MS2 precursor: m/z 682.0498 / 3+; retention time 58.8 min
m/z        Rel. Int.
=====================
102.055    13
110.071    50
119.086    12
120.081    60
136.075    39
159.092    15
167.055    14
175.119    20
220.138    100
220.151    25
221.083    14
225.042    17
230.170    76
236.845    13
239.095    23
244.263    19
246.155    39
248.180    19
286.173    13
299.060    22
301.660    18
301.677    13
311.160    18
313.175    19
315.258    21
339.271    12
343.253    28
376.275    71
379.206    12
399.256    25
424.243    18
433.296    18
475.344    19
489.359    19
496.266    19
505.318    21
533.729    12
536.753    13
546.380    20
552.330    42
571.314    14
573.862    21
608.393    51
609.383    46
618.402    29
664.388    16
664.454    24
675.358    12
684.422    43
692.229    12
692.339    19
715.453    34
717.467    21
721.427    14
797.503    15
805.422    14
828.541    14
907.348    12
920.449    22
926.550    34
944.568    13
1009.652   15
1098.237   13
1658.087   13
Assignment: [TMT6plex]-VGIGQLEVVDLSMLDAR
Assignment confidence: 90%
Other candidates: none found
Modifications: a TMT 6/10/11-plex tag on the N-terminus
Formula: C86[13C]4H155N22[15N]O28S
Theoretical neutral mass: 2043.1237 Da
Precursor error: +1.9 ppm
Intensity explained: 19%
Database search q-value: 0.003
From protein: inorganic diphosphatase (DQK91_20870, A0A6M4XCM7)
Taxon: Oceanidesulfovibrio marinus
Precursor neutral mass: 2043.128 Da
Order taken from the database: V1-Q5, S12-D15
Peaks accounted for: 102.055 E immonium, 175.119 y1, 230.170 intact tag, 246.155 y2, 684.422 b5, 692.339 y6, 797.503 b6, 805.422 y7, 920.449 y8, 926.550 b7

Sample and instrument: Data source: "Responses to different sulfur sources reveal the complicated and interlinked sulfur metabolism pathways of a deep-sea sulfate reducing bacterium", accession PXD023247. The specimen is from Oceanidesulfovibrio marinus. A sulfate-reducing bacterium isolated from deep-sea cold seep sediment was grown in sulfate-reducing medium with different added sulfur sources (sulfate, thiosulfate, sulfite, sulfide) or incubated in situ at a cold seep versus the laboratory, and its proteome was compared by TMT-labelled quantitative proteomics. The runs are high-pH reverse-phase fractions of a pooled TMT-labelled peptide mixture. Experimental condition: run type: fraction series; strain: CS1; material: cells. Enzymatic digestion was performed using trypsin. These are HCD spectra acquired on Q Exactive Plus.